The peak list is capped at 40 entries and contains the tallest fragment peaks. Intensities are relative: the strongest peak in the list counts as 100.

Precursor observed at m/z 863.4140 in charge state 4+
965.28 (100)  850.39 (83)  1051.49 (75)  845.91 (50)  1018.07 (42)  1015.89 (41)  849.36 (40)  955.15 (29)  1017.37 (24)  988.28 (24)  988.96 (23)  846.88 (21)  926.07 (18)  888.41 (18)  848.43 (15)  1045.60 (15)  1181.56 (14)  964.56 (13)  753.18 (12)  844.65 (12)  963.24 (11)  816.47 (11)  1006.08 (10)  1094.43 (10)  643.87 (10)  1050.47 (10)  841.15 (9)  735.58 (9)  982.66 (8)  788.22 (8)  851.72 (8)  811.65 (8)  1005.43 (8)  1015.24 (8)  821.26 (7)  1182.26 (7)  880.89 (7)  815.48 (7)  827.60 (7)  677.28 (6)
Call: GNQTSTSINSVSSSATPAPSHSSSSLSTTGPGSTHK[Label:13C(6)] - probable
Mods: a heavy SILAC label on K36; Theoretical neutral mass: 3449.6238 Da; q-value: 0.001; Protein's organism: Saccharomyces cerevisiae; Residues the ladder does not order: G1-T6, S12-A15, P17-A18, P19-K36
Annotation:
965.28 (100)[y20²⁺]  850.39 (83)[y27³⁺]  1051.49 (75)[y22²⁺ or y33³⁺]  845.91 (50)[b18²⁺]  1018.07 (42)[none]  1015.89 (41)[y21²⁺]  849.36 (40)[none]  955.15 (29)[y30³⁺]  1017.37 (24)[none]  988.28 (24)[none]  988.96 (23)[none]  846.88 (21)[none]  926.07 (18)[y29³⁺]  888.41 (18)[y28³⁺]  848.43 (15)[none]  1045.60 (15)[none]  1181.56 (14)[y25²⁺]  964.56 (13)[none]  753.18 (12)[none]  844.65 (12)[none]  963.24 (11)[none]  816.47 (11)[none]  1006.08 (10)[none]  1094.43 (10)[none]  643.87 (10)[y20³⁺]  1050.47 (10)[none]  841.15 (9)[none]  735.58 (9)[none]  982.66 (8)[none]  788.22 (8)[y25³⁺]  851.72 (8)[none]  811.65 (8)[none]  1005.43 (8)[none]  1015.24 (8)[none]  821.26 (7)[y26³⁺]  1182.26 (7)[none]  880.89 (7)[y18²⁺]  815.48 (7)[none]  827.60 (7)[none]  677.28 (6)[none]

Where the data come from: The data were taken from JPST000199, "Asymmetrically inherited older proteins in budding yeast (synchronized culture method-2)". Species sampled: Saccharomyces cerevisiae. Protease used: trypsin. Which instrument? LTQ Orbitrap. The fragment scans are low resolution (about ±0.5 m/z).